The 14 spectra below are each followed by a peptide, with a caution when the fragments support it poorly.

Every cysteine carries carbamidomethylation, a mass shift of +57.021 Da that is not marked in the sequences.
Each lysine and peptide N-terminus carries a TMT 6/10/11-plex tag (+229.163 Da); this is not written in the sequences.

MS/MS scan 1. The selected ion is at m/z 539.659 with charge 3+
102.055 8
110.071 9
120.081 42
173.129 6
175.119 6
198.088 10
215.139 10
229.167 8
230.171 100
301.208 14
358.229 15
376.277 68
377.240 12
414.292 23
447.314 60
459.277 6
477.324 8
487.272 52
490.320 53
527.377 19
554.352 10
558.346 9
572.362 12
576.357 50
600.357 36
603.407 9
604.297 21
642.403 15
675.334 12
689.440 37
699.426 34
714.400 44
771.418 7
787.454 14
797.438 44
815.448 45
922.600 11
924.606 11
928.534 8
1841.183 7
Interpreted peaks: 376.277 [y1] | 447.314 [y2] | 576.357 [y3] | 689.440 [y4] | 358.229 [b1] | 487.272 [b2] | 600.357 [b3] | 714.400 [b4] | 815.448 [b5] | 928.534 [b6] | 558.346 [y3-H2O] | 797.438 [b5-H2O] | 459.277 [a2] | 572.362 [a3] | 787.454 [a5] | 215.139 [int TL] | 102.055 [imm E] | 230.171 [cleaved tag]
First choice: QEINTLLEAK, 99%
Modifications: only the fixed ones | Bond coverage: 9 of 9

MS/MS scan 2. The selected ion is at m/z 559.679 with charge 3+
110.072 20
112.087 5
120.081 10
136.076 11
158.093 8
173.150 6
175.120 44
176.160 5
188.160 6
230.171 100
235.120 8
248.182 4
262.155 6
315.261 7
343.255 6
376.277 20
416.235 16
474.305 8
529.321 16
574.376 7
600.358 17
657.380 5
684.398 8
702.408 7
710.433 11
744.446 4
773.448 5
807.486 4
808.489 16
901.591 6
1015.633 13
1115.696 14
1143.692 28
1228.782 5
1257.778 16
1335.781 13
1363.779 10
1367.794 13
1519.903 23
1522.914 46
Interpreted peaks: 175.120 [y1] | 343.255 [b1] | 901.591 [b5] | 1015.633 [b6] | 1143.692 [b7] | 158.093 [y1-NH3] | 315.261 [a1] | 1115.696 [a7] | 112.087 [imm R-NH3] | 120.081 [imm F] | 230.171 [cleaved tag]
First choice: IGSKGNQIFVR, 99%
Modifications: only the fixed ones | Bond coverage: 5 of 10

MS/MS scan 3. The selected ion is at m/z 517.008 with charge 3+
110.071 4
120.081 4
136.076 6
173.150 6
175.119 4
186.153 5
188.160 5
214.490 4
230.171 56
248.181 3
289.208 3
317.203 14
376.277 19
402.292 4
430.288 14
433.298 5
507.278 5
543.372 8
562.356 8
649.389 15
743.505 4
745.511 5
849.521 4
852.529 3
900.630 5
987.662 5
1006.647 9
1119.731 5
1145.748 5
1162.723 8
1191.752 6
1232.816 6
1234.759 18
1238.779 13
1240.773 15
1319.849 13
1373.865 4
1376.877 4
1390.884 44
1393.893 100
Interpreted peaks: 376.277 [y1] | 562.356 [y2] | 649.389 [y3] | 1006.647 [y4] | 1119.731 [y5] | 1232.816 [y6] | 317.203 [b1] | 430.288 [b2] | 543.372 [b3] | 900.630 [b4] | 987.662 [b5] | 289.208 [a1] | 402.292 [a2] | 230.171 [cleaved tag]
First choice: SLIKSWK, 99%
Modifications: only the fixed ones | Bond coverage: 6 of 6

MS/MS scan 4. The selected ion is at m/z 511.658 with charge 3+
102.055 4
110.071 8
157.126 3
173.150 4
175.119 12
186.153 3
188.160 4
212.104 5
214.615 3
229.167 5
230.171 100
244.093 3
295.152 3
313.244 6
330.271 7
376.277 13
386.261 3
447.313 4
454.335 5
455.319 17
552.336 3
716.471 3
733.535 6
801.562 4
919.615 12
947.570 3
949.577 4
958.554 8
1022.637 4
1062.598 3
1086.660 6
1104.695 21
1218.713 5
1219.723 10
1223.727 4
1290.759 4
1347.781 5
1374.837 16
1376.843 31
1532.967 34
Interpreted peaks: 376.277 [y1] | 447.313 [y2] | 716.471 [b2] | 1086.660 [b5] | 801.562 [a3] | 1532.967 [p] | 102.055 [imm E] | 230.171 [cleaved tag]
First choice: EKIQEAK, 55% or KEIQEAK, 35%
More than one sequence is compatible with the scan.

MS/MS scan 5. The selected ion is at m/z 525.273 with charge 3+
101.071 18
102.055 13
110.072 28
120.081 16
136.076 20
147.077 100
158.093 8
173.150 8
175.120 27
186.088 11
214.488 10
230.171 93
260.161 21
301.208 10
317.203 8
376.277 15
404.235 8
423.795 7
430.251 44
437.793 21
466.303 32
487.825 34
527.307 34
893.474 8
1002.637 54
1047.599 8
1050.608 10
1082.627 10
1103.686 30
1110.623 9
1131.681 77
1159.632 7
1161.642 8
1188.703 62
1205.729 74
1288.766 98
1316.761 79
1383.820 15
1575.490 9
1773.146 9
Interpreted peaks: 175.120 [y1] | 301.208 [b1] | 430.251 [b2] | 527.307 [b3] | 158.093 [y1-NH3] | 101.071 [imm Q] | 102.055 [imm E] | 230.171 [cleaved tag]
First choice: AEPPQAM(ox)NALMR, 80% or AEPPQAMNALM(ox)R, 10%
The fragments leave the site open.

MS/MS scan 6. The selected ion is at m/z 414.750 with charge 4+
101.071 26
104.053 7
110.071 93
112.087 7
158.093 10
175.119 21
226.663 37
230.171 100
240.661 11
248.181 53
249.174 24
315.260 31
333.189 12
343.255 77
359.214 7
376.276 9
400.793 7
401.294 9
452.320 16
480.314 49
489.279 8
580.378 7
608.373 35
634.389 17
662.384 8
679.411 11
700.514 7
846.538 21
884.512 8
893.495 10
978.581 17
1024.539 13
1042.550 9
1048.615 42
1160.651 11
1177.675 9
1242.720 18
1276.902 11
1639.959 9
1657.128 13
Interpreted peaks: 175.119 [y1] | 333.189 [y3] | 489.279 [y5] | 846.538 [y6] | 1048.615 [y8] | 343.255 [b1] | 480.314 [b2] | 240.661 [b2++] | 608.373 [b3] | 679.411 [b4] | 158.093 [y1-NH3] | 662.384 [b4-NH3] | 315.260 [a1] | 452.320 [a2] | 580.378 [a3] | 101.071 [imm Q] | 104.053 [imm M] | 110.071 [imm H] | 112.087 [imm R-NH3] | 230.171 [cleaved tag]
First choice: LHQAMKGVGTR, 99%
Modifications: only the fixed ones | Bond coverage: 8 of 10

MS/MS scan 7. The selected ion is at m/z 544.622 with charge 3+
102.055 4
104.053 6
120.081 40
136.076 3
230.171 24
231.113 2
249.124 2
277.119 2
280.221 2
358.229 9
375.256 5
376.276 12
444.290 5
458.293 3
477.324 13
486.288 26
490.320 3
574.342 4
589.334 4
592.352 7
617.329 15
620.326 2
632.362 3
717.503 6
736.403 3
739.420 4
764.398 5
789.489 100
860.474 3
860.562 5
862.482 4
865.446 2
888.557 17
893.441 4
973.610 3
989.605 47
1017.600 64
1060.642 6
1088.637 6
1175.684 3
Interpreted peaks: 376.276 [y1] | 477.324 [y2] | 592.352 [y3] | 739.420 [y4] | 358.229 [b1] | 486.288 [b2] | 617.329 [b3] | 764.398 [b4] | 893.441 [b5] | 574.342 [y3-H2O] | 458.293 [a2] | 589.334 [a3] | 736.403 [a4] | 865.446 [a5] | 102.055 [imm E] | 104.053 [imm M] | 120.081 [imm F] | 230.171 [cleaved tag]
First choice: QQMFEFDTK, 99%
Modifications: only the fixed ones | Bond coverage: 8 of 8

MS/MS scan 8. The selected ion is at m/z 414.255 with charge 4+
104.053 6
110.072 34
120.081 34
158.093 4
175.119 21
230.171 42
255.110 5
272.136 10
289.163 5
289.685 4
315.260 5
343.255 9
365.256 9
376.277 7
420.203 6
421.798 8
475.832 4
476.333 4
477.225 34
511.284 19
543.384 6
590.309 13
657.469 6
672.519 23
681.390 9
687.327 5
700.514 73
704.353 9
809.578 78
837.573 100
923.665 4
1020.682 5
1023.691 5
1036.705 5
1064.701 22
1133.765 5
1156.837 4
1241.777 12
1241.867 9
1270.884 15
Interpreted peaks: 175.119 [y1] | 289.163 [y2] | 420.203 [y3] | 477.225 [y4] | 590.309 [y5] | 704.353 [y6] | 343.255 [b1] | 700.514 [b2] | 837.573 [b3] | 475.832 [b4++] | 1064.701 [b5] | 158.093 [y1-NH3] | 272.136 [y2-NH3] | 687.327 [y6-NH3] | 315.260 [a1] | 672.519 [a2] | 809.578 [a3] | 1036.705 [a5] | 104.053 [imm M] | 110.072 [imm H] | 230.171 [cleaved tag] | 476.333 [b4++ M+1]
First choice: LKHLNLGMNR, 99%
Modifications: only the fixed ones | Bond coverage: 9 of 9

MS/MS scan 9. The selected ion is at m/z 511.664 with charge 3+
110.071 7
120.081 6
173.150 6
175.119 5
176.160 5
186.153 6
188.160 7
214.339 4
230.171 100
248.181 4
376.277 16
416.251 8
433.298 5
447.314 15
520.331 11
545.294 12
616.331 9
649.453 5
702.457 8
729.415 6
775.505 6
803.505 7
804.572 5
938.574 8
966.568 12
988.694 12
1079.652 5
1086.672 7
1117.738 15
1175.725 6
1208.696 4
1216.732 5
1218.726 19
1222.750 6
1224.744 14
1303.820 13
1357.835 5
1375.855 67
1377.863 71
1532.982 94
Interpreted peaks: 376.277 [y1] | 447.314 [y2] | 804.572 [y3] | 988.694 [y5] | 1117.738 [y6] | 416.251 [b1] | 545.294 [b2] | 616.331 [b3] | 729.415 [b4] | 1086.672 [b5] | 1532.982 [p] | 230.171 [cleaved tag]
First choice: WEALKAK, 99%
Modifications: only the fixed ones | Bond coverage: 6 of 6

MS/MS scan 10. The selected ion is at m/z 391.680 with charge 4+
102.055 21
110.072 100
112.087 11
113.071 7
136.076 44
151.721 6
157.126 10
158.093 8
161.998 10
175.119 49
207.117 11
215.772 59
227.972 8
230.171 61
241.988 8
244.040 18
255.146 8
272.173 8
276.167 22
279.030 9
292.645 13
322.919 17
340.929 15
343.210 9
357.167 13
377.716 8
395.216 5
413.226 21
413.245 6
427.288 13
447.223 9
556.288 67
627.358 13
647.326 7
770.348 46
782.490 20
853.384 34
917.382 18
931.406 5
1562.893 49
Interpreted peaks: 175.119 [y1] | 276.167 [y2] | 413.226 [y3] | 207.117 [y3++] | 647.326 [y5] | 447.223 [b2] | 292.645 [b3++] | 357.167 [b4++] | 770.348 [b5] | 917.382 [b6] | 158.093 [y1-NH3] | 395.216 [y3-H2O] | 853.384 [b6-CH4SO] | 556.288 [a3] | 102.055 [imm E] | 110.072 [imm H] | 112.087 [imm R-NH3] | 136.076 [imm Y] | 230.171 [cleaved tag]
First choice: CGHEGM(ox)AYHTR, 99%
Modifications: oxidation on M6 | Bond coverage: 8 of 10

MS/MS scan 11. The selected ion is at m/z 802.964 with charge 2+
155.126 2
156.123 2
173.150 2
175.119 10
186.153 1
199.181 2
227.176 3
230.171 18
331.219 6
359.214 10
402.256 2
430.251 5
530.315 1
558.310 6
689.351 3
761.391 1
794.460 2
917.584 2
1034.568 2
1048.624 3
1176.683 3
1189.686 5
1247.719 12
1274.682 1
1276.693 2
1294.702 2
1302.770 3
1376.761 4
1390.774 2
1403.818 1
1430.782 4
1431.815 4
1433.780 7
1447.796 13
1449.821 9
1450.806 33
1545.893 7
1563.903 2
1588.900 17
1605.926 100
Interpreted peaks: 175.119 [y1] | 359.214 [b1] | 430.251 [b2] | 558.310 [b3] | 689.351 [b4] | 331.219 [a1] | 402.256 [a2] | 530.315 [a3] | 794.460 [p-NH3++] | 230.171 [cleaved tag]
First choice: EAQMAAKLER, 99%
Modifications: only the fixed ones | Bond coverage: 5 of 9

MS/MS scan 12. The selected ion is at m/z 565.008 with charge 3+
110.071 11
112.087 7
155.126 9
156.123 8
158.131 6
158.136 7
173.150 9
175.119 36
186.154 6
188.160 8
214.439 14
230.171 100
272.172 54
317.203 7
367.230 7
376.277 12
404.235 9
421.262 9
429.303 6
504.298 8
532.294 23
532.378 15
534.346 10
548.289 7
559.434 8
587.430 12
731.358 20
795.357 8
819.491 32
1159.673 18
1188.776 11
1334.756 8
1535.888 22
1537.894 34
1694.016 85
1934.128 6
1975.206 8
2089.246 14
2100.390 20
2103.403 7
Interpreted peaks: 376.277 [y1] | 534.346 [y3] | 587.430 [b1] | 1159.673 [b6] | 429.303 [y2-H2O] | 559.434 [a1] | 230.171 [cleaved tag]
First choice: KLQSEDSAK, 90%
Modifications: only the fixed ones | Bond coverage: 3 of 8

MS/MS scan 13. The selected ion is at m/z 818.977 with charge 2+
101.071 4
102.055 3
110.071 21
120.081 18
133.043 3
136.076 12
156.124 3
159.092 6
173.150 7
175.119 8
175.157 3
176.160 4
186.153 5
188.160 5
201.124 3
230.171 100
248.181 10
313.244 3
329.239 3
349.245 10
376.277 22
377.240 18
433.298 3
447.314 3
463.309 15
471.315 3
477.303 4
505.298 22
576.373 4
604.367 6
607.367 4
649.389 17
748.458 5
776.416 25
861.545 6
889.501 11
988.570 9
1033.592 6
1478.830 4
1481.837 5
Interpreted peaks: 376.277 [y1] | 463.309 [y2] | 649.389 [y3] | 748.458 [y4] | 861.545 [y5] | 1033.592 [y7] | 377.240 [b1] | 505.298 [b2] | 604.367 [b3] | 776.416 [b5] | 889.501 [b6] | 988.570 [b7] | 349.245 [a1] | 477.303 [a2] | 576.373 [a3] | 101.071 [imm Q] | 120.081 [imm F] | 159.092 [imm W] | 230.171 [cleaved tag]
First choice: FQVGDLVWSK, 99%
Modifications: only the fixed ones | Bond coverage: 8 of 9

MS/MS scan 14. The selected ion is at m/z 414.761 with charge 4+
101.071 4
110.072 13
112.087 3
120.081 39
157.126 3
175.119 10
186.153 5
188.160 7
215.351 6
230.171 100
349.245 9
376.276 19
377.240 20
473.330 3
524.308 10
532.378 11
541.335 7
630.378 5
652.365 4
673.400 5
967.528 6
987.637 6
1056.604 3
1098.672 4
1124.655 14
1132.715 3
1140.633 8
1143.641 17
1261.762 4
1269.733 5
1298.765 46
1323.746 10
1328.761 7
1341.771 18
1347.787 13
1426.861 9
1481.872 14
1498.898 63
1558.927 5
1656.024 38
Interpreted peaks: 376.276 [y1] | 532.378 [y2] | 1132.715 [y5] | 377.240 [b1] | 524.308 [b2] | 652.365 [b3] | 1124.655 [b5] | 630.378 [y3-NH3] | 987.637 [y4-NH3] | 349.245 [a1] | 1656.024 [p] | 101.071 [imm Q] | 112.087 [imm R-NH3] | 120.081 [imm F] | 230.171 [cleaved tag]
First choice: FFQKDRK, 99%
Modifications: only the fixed ones | Bond coverage: 5 of 6

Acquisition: The sample is from Homo sapiens. Peptides were generated by digestion with trypsin. Instrument for these spectra: Q Exactive HF-X. The peak lists were processed by MaxQuant, which moves fragments of known charge to their 1+ m/z.